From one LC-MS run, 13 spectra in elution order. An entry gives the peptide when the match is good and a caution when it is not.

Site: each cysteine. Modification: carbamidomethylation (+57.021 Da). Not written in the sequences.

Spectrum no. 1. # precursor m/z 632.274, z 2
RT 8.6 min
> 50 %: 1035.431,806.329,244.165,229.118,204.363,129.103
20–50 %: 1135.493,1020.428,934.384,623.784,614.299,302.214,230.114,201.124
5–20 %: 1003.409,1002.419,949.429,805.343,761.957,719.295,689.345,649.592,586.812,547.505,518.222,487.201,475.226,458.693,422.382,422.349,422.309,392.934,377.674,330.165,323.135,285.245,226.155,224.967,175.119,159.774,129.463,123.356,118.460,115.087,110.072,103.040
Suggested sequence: VETQSDEENGR
Confidence: strong, 90%
Formula: C48H78N16O24
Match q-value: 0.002
Precursor neutral mass: 1262.533 Da
Fragment matches: {"y1": 175.12, "a2": 201.12, "b2": 229.12, "b3": 330.17, "y8-18(2+)": 458.69, "y4": 475.23, "y9(2+)": 518.22, "y6": 719.30, "y7": 806.33, "y8": 934.38, "y9": 1035.43}

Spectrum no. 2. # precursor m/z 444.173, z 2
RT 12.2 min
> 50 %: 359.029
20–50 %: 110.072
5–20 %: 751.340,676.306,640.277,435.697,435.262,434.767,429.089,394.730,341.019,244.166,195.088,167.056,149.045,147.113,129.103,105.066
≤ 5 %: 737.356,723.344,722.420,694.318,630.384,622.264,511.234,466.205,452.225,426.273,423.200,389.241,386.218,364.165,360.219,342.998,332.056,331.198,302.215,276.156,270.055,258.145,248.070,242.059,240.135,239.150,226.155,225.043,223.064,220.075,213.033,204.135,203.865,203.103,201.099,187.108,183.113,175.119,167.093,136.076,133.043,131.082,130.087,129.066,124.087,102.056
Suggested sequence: SCEFCGK
Confidence: strong, 90%
Formula: C35H54N10O13S2
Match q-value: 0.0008
Precursor neutral mass: 886.331 Da
Fragment matches: {"immonium E": 102.06, "y1-18": 129.10, "y1-17": 130.09, "immonium C(cam)": 133.04, "y1": 147.11, "y2-17": 187.11, "y2": 204.14, "a2": 220.08, "b2": 248.07, "y3": 364.17, "y4": 511.23, "y5-18": 622.26, "y5": 640.28}

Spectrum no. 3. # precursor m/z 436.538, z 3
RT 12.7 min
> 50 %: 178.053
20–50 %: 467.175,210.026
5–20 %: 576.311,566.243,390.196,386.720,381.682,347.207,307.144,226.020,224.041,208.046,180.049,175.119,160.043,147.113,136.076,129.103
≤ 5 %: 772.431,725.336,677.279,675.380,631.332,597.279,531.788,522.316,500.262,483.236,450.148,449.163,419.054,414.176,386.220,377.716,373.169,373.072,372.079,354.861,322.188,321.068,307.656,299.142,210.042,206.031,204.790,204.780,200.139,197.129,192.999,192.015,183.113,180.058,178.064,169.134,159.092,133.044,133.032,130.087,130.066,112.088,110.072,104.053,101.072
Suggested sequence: KAWNNQVCCK
Confidence: very strong, 99%
Formula: C54H86N18O16S2
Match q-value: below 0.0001
Precursor neutral mass: 1306.592 Da
Fragment matches: {"immonium Q": 101.07, "y1-18": 129.10, "y1-17": 130.09, "immonium C(cam)": 133.04, "y1": 147.11, "immonium W": 159.09, "b2-17": 183.11, "b2": 200.14, "b5-17(2+)": 299.14, "y2": 307.14, "b5(2+)": 307.66, "b3": 386.22, "y3-18": 449.16, "y3-17": 450.15, "y3": 467.18, "b4-17": 483.24, "b4": 500.26, "y4": 566.24, "b5-17": 597.28, "y5-17": 677.28, "b6-17": 725.34}

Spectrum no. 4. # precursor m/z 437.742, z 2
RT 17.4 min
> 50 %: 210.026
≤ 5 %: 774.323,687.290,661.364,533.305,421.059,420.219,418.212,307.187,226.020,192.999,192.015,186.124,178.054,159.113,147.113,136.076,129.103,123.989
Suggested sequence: NVQLSTGR
Confidence: strong, 90%
Formula: C35H63N13O13
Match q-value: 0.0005
Precursor neutral mass: 873.469 Da
Fragment matches: {"a2": 186.12, "y4": 420.22, "y5": 533.31, "y6": 661.36}

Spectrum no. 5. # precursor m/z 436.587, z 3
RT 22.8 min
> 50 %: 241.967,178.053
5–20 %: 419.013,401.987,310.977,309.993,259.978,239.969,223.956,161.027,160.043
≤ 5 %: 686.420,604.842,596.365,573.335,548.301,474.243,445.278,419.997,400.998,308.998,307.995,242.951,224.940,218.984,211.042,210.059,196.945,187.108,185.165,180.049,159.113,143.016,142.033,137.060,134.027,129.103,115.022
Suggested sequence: VLEEQIGVHRK
Confidence: strong, 90%
Formula: C57H98N18O17
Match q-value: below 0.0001
Precursor neutral mass: 1306.739 Da
Fragment matches: {"y1-18": 129.10, "a2": 185.17, "y9(2+)": 548.30, "y5": 596.37, "y10(2+)": 604.84}

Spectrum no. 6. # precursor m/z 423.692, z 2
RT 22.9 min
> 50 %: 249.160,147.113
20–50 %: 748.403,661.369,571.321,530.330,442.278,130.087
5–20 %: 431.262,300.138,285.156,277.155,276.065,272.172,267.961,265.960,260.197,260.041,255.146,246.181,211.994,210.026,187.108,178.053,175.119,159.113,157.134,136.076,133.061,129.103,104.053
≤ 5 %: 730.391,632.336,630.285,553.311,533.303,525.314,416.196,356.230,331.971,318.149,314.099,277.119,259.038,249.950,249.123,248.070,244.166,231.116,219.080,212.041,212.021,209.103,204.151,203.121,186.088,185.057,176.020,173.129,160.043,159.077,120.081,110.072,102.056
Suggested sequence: DCEGLPR
Confidence: very strong, 98%
Formula: C33H55N11O13S
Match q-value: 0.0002
Precursor neutral mass: 845.369 Da
Fragment matches: {"immonium E": 102.06, "y1": 175.12, "a2": 248.07, "y2-17": 255.15, "y2": 272.17, "b2": 276.07, "y5-18(2+)": 277.16, "y4": 442.28, "y5-18": 553.31, "y5": 571.32}
Probably co-isolated: VSMVGQVK, 2+, precursor 424.24. Ions: y1 147.11, b2 187.11, y2 246.18, b3 318.15, y4 431.26, y5 530.33, y6 661.37, y7 748.40

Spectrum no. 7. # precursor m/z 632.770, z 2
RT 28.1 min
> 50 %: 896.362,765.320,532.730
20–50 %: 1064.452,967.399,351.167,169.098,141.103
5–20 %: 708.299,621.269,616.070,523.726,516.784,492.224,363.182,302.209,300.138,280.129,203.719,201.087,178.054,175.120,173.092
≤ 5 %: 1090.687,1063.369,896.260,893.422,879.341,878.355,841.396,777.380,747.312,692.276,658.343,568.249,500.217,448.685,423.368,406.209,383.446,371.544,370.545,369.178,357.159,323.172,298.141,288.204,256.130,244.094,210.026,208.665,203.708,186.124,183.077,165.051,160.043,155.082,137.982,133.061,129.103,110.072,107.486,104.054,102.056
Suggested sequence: EAPAMGSEEGMR
Confidence: very strong, 99%
Formula: C49H81N15O20S2
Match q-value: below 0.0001
Precursor neutral mass: 1263.525 Da
Fragment matches: {"a1": 102.06, "immonium M": 104.05, "internal-AP-28": 141.10, "internal-AP": 169.10, "a2": 173.09, "y1": 175.12, "b2-18": 183.08, "b2": 201.09, "b3-18": 280.13, "b3": 298.14, "internal-PAM": 300.14, "b4-18": 351.17, "internal-PAMG": 357.16, "y3": 363.18, "b4": 369.18, "y8(2+)": 448.69, "y4": 492.22, "b5": 500.22, "y10-18(2+)": 523.73, "y10(2+)": 532.73, "y11(2+)": 568.25, "y5": 621.27, "y6": 708.30, "y7-18": 747.31, "y7": 765.32, "y8-18": 878.36, "y8-17": 879.34, "y8": 896.36, "y9": 967.40, "y10": 1064.45}

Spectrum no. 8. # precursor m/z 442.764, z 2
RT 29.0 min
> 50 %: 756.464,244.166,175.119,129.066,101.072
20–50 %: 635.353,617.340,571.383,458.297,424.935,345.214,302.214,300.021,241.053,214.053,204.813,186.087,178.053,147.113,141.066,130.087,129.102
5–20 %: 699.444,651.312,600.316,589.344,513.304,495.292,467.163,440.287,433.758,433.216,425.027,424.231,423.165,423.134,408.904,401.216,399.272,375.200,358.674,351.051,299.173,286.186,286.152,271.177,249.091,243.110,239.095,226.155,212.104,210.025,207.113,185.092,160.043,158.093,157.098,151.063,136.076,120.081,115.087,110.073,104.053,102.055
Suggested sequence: GAGGALLTPK
Confidence: very strong, 99%
Formula: C39H69N11O12
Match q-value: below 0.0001
Precursor neutral mass: 883.513 Da
Fragment matches: {"a2": 101.07, "b2": 129.07, "y1-18": 129.10, "y1-17": 130.09, "y1": 147.11, "a3": 158.09, "b3": 186.09, "y2-18": 226.16, "b4": 243.11, "y2": 244.17, "internal-GGAL": 299.17, "y3": 345.21, "precursor-18(2+)": 433.76, "y4-18": 440.29, "y4": 458.30, "y5": 571.38, "y7": 699.44, "y8": 756.46}

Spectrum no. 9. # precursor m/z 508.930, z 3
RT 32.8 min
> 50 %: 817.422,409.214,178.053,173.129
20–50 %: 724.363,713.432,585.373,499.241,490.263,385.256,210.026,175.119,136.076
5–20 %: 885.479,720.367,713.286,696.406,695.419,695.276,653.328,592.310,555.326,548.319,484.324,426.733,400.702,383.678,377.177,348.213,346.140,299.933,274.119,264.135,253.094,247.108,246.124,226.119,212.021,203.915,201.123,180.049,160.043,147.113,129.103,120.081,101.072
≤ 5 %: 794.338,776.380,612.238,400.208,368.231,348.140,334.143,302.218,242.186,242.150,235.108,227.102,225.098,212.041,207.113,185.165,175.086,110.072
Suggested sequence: DHSNTGTVQTVPLR
Confidence: very strong, 99%
Formula: C63H105N21O23
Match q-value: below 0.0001
Precursor neutral mass: 1523.768 Da
Fragment matches: {"immonium Q": 101.07, "immonium H": 110.07, "y1": 175.12, "a2": 225.10, "b2": 253.09, "b7-18(2+)": 348.14, "y6-18(2+)": 348.21, "y3-17": 368.23, "y3": 385.26, "y4": 484.32, "y5": 585.37, "b6": 612.24, "b7-18": 695.28, "y6-18": 695.42, "y6-17": 696.41, "b7": 713.29, "y6": 713.43, "b8-18": 794.34}
Probably co-isolated: QYAYLSDR, 2+, precursor 508.25. Ions: y3 377.18, y4 490.26, y5 653.33, y6 724.36

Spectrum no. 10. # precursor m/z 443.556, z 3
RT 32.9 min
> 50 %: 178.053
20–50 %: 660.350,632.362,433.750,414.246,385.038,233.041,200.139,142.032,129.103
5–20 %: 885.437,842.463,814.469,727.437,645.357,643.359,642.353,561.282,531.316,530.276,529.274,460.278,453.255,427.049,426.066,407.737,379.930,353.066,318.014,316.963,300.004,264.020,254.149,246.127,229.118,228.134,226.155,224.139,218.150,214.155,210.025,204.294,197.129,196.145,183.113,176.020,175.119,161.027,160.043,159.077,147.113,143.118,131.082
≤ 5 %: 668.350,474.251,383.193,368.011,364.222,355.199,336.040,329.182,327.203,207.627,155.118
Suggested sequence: CLAVGMSHNAIR
Confidence: weak, 60%
Precursor neutral mass: 1327.646 Da
Fragment matches: {"y1": 175.12, "a2": 246.13, "y8": 885.44}

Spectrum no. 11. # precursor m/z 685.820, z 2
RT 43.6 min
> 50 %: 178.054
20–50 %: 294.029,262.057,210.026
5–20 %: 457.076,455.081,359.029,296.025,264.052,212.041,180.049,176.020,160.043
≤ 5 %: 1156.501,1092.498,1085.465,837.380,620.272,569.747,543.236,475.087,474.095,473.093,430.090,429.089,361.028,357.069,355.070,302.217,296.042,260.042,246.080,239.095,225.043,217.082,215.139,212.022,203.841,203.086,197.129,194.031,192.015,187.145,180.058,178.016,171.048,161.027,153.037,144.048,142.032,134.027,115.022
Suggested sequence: ITATM(+15.99)DDMLSTR
Confidence: strong, 90%
Formula: C54H95N15O22S2
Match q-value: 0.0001
Precursor neutral mass: 1369.625 Da
Fragment matches: {"a2": 187.15, "b2-18": 197.13, "b2": 215.14, "y9(2+)": 543.24, "y10-18(2+)": 569.75, "y11-18(2+)": 620.27, "y7": 837.38, "y9": 1085.47, "y10-64": 1092.50, "y10": 1156.50}

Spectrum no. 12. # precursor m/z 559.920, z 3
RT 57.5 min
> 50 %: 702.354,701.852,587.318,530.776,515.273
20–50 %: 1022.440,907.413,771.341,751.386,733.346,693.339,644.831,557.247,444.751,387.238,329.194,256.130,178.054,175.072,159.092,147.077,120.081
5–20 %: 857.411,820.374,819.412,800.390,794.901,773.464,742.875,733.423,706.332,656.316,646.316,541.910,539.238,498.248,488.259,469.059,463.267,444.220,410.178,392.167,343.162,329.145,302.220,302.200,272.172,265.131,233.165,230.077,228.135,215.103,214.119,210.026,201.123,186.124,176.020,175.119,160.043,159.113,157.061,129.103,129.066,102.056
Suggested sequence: HGQSFVDSSSMWGPR
Confidence: very strong, 99%
Formula: C72H104N22O23S
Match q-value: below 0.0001
Precursor neutral mass: 1676.738 Da
Fragment matches: {"immonium F": 120.08, "immonium W": 159.09, "y1": 175.12, "y2": 272.17, "y3": 329.19, "b4-18": 392.17, "b4": 410.18, "y4-17": 498.25, "y4": 515.27, "b5-18": 539.24, "b5": 557.25, "y5": 646.32, "b6": 656.32, "y6": 733.35, "b7": 771.34, "y7": 820.37, "y8": 907.41, "y9": 1022.44}

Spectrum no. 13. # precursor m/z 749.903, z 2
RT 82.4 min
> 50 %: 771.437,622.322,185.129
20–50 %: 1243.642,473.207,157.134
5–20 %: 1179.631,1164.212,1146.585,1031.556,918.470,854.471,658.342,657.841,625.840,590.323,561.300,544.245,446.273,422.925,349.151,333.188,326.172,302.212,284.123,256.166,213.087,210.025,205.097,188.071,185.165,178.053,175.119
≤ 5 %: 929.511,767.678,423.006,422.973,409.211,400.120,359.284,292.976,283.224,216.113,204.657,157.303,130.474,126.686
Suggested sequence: ALAPDLM(+15.99)PLDLSAR
Confidence: very strong, 99%
Formula: C65H111N17O21S
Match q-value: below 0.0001
Precursor neutral mass: 1497.791 Da
Fragment matches: {"a2": 157.13, "y1": 175.12, "b2": 185.13, "internal-PD": 213.09, "b3": 256.17, "internal-APD": 284.12, "internal-PDL": 326.17, "y3": 333.19, "y4": 446.27, "internal-PDLM(+15.99)": 473.21, "y5": 561.30, "y11-64(2+)": 590.32, "y11(2+)": 622.32, "y12-64(2+)": 625.84, "y12(2+)": 657.84, "y12(2+) 13C": 658.34, "y7": 771.44, "y8-64": 854.47, "y8": 918.47, "y9": 1031.56, "y10": 1146.59, "y11-64": 1179.63, "y11": 1243.64}

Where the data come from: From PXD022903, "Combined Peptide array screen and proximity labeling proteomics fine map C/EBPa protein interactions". The specimen is from Homo sapiens. Sample details: strain: NB4; material: cells; extract: neutravidin pulldown of biotinylated proteins; method: BioID, label-free DDA, Q Exactive HF-X. The protease here was trypsin. Fragment ions were generated by HCD.